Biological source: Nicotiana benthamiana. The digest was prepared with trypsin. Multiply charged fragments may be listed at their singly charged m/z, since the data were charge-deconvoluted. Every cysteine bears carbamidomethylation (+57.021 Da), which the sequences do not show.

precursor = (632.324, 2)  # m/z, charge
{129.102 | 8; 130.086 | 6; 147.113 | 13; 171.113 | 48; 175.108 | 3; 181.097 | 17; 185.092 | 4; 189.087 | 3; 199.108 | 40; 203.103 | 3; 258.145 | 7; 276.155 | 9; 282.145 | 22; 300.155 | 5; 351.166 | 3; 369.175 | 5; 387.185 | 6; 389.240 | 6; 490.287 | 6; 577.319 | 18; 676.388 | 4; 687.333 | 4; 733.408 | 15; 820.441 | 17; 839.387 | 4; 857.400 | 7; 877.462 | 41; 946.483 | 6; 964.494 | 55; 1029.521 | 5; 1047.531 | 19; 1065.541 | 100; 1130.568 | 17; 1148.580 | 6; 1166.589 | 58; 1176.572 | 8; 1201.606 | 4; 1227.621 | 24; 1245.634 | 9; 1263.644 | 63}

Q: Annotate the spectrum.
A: 129.102: y1-18; 130.086: y1-17; 147.113: y1; 171.113: a2; 181.097: b2-18; 199.108: b2; 258.145: y2-18; 276.155: y2; 389.240: y3; 490.287: y4; 857.400: b8-18; 1047.531: y9-18; 1065.541: y9; 1263.644: precursor

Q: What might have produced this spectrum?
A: TPYDPSITLEK
Estimated probability: 90%
Not ruled out: TPYDPISTLEK (prob. 5%)
The order of two neighbouring residues is in doubt.

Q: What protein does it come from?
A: Uncharacterized protein LOC142163917 (LOC142163917, A0AC58RWR6, Nicotiana tabacum), residues 589 to 599.

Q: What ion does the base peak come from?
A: Peak m/z 1065.541 -> y9: the last 9 residues (YDPSITLEK), charge 1+.